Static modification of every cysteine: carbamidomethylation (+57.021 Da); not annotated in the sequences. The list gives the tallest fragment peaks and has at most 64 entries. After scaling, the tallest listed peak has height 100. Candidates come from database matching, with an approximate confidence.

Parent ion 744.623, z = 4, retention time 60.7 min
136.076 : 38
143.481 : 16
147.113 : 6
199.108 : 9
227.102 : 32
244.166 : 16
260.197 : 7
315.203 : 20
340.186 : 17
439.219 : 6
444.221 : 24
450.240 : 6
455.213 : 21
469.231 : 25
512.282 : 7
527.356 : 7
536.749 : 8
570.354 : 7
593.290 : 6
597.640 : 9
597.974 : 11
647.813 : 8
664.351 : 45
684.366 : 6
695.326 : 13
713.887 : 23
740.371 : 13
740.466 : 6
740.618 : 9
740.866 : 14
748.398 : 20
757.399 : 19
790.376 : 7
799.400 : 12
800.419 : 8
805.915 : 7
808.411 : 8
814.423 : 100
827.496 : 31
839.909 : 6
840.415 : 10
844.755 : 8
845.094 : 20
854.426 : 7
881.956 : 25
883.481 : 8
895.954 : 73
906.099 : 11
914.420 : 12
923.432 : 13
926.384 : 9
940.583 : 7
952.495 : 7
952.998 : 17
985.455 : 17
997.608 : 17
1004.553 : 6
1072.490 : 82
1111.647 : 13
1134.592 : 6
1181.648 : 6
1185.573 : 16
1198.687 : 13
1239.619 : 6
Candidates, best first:
- RATDLRADLLSDVSNYISADDTAHDLK	near certain, 99%
Mods: none
Chemical formula: C125H203N37O47
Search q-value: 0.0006
Observed mass: 2974.463 Da
Residues whose order the peaks leave open: R1-D4, L5-D8, L9-D12, T22-A23, H24-D25
Fragment ions:
147.113  y1+
260.197  y2+
512.282  y4+
684.366  y6+
799.400  y7+
914.420  y8+
985.455  y9+
1072.490  y10+
536.749  y10++
1185.573  y11+
593.290  y11++
844.755  y23+++
444.221  b4+
450.240  b8++
664.351  b12++
713.887  b13++
757.399  b14++
814.423  b15++
895.954  b16++
597.640  b16+++
952.495  b17++
906.099  b25+++
748.398  b14-H2O++
805.915  b15-NH3++
740.371  parent-NH3++++
136.076  Imm-Y
597.974  b16+++ isotope
740.618  parent-NH3++++ isotope
740.866  parent-NH3++++ 2nd isotope
845.094  y23+++ isotope
952.998  b17++ isotope

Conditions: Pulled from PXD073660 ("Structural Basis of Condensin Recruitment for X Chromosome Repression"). Taxon: Caenorhabditis elegans. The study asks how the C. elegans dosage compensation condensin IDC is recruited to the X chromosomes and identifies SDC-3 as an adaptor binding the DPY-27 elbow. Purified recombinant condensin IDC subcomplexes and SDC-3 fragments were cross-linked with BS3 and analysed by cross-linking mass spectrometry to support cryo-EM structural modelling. Experimental condition: treatment: BS3 cross-linking; dose: 0.5 mM BS3; extract: in-gel trypsin digest of cross-linked bands. Enzyme: trypsin. Mass spectrometer used: Orbitrap Ascend.